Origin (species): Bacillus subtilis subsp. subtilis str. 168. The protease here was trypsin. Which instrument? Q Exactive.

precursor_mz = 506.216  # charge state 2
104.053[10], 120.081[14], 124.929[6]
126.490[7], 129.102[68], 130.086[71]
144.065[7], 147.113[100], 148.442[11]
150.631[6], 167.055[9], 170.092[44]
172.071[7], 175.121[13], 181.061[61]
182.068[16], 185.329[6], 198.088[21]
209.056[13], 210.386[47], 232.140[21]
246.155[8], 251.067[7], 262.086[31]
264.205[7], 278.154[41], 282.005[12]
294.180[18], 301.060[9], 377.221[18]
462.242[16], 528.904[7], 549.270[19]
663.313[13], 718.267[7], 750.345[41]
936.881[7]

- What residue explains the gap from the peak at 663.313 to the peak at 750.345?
  With a residue mass of 87.032, serine (S) matches the gap of 87.032.

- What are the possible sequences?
  NM(+15.99)SNGDVMK
Chance of being right: 0.99

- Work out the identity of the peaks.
  147.113 (y1) | 278.154 (y2) | 377.221 (y3) | 549.270 (y5) | 663.313 (y6) | 750.345 (y7) | 262.086 (b2) | 129.102 (y1-18) | 130.086 (y1-17) | 198.088 (b2-64) | 172.071 (int NG) | 104.053 (imm M)

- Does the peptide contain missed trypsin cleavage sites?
  No site was missed.

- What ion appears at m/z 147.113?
  The peak at m/z 147.113 is assigned to y1, which represents the last residue (K), charge 1+.